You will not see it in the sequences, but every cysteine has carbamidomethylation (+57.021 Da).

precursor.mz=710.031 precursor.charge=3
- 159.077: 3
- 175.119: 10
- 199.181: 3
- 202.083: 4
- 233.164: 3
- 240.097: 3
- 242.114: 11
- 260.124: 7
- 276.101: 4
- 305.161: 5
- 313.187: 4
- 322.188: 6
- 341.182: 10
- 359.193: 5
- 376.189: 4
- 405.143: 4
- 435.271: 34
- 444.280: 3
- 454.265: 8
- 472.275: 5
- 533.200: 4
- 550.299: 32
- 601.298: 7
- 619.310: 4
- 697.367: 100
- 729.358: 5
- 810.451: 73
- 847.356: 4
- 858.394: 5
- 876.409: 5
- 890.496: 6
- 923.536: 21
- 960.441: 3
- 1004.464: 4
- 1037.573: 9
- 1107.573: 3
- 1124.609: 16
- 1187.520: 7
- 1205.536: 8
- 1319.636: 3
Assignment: TGTVLM(+15.99)QEQSNLLFDIFR
Estimated probability: 0.99
Matched intensity: 93%; Cleavages seen: 15 of 17; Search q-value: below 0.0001; Protein: E3 ubiquitin-protein ligase PEP5 (SMACR_04158, A0A8S8ZQ59); Position in protein: 754-771; Measured neutral mass: 2127.071 Da; Residues the ladder does not order: T1-G2, Q7-E8
Ions assigned:
159.077 b2
175.119 y1
202.083 int. SN
242.114 b3-H2O
260.124 b3
276.101 int. M(+15.99)Q
305.161 y2-NH3
322.188 y2
341.182 b4-H2O
359.193 b4
376.189 int. LFD
405.143 int. M(+15.99)QE
435.271 y3
444.280 a5
454.265 b5-H2O
472.275 b5
533.200 int. M(+15.99)QEQ
550.299 y4
601.298 b6-H2O
619.310 b6
697.367 y5
729.358 b7-H2O
810.451 y6
858.394 b8-H2O
876.409 b8
923.536 y7
1004.464 b9
1037.573 y8
1107.573 y9-NH3
1124.609 y9
1187.520 b11-H2O
1205.536 b11

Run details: The sample analysed here came from Sordaria macrospora. Sample conditions: strain: R19027 (wild type); genotype: wild type; genome: PRJNA391581; material: mycelium; time: 7 days; medium: BMM liquid medium; method: trypsin digestion, pH 8. The peptides come from proteins digested with trypsin.